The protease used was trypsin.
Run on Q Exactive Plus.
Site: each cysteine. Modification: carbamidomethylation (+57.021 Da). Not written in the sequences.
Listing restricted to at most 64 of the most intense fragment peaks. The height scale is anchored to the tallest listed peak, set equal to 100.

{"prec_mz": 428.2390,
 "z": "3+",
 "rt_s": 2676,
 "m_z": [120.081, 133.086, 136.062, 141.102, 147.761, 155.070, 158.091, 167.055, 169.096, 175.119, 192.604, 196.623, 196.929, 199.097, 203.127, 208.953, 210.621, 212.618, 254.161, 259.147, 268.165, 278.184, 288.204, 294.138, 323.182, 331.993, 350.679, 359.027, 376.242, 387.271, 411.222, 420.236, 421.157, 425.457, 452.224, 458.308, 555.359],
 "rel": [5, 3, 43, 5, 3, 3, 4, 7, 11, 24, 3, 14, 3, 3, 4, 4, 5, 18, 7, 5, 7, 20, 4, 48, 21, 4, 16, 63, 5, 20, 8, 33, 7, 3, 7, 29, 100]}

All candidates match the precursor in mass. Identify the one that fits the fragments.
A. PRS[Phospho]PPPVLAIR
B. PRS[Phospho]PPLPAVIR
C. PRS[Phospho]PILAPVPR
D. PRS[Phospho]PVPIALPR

B

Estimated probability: 0.99
Matched peaks: internal PA-CO = 141.102; y1-NH3 = 158.091; internal PA = 169.096; y1 = 175.119; b4-H3PO4++ = 210.621; b2 = 254.161; b5-H3PO4++ = 259.147; internal PAV = 268.165; y5++ = 278.184; y2 = 288.204; b3-H3PO4 = 323.182; y3 = 387.271; b4-H3PO4 = 420.236; b3 = 421.157; y4 = 458.308; y5 = 555.359